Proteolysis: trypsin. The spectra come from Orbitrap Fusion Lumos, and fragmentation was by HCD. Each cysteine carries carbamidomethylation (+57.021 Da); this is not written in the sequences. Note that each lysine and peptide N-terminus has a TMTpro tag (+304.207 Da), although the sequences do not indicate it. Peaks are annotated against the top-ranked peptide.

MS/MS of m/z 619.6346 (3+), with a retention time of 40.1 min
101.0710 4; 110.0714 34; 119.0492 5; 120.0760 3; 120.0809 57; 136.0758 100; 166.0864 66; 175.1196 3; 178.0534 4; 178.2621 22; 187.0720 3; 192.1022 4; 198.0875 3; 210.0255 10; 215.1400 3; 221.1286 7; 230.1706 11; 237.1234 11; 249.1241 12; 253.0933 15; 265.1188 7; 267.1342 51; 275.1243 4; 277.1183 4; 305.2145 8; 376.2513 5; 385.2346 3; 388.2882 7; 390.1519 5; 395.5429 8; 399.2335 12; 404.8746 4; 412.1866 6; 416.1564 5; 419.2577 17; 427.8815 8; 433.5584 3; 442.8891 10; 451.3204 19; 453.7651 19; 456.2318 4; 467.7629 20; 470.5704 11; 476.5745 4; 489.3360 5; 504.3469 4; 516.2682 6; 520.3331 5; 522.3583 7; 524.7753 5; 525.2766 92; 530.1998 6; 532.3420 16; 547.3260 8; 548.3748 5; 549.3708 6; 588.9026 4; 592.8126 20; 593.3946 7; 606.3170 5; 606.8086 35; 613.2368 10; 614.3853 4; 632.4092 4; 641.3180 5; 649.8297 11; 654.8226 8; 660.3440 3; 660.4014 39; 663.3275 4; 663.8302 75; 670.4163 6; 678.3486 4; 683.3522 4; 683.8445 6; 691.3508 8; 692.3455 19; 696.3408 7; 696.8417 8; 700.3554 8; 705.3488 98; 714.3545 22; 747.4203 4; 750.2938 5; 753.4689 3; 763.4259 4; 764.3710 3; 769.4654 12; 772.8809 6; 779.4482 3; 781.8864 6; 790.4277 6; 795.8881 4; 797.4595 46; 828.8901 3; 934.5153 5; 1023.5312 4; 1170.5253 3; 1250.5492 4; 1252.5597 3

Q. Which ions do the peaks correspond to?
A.
| m/z | ion |
|---|---|
| 166.0864 | y1 +F |
| 267.1342 | y2 +T |
| 419.2577 | b1 +N |
| 532.3420 | b2 +L |
| 660.4014 | b3 +Q |
| 797.4595 | b4 +H |
| 399.2335 | b4++ |
| 934.5153 | b5 +H |
| 467.7629 | b5++ |
| 525.2766 | b6++ +D |
| 606.8086 | b7++ +Y |
| 663.8302 | b8++ +N |
| 714.3545 | b9++ +T |
| 795.8881 | b10++ +Y |
| 249.1241 | y2-H2O |
| 412.1866 | y3-H2O |
| 779.4482 | b4-H2O |
| 516.2682 | b6-H2O++ |
| 654.8226 | b8-H2O++ |
| 705.3488 | b9-H2O++ |
| 504.3469 | a2 |
| 632.4092 | a3 |
| 769.4654 | a4 |
| 237.1234 | TY-CO internal |
| 253.0933 | HD internal |
| 265.1188 | TY internal |
| 275.1243 | HH internal |
| 390.1519 | HHD internal |
| 416.1564 | HDY internal |
| 530.1998 | HDYN internal |
| 101.0710 | immonium Q |
| 110.0714 | immonium H |
| 120.0809 | immonium F |
| 136.0758 | immonium Y |
| 305.2145 | tag ion |

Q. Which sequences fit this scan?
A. NLQHHDYNTYTF - secure, 99%

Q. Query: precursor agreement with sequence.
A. The calculated m/z comes out at 619.6344, for an error of +0.3 ppm.

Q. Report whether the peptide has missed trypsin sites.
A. None.

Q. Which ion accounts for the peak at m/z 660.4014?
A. m/z 660.4014 = b3; the first 3 residues (NLQ), charge 1+.

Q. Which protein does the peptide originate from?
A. NADH dehydrogenase [ubiquinone] flavoprotein 3, mitochondrial (Ndufv3, Q8BK30), residues 69 to 80.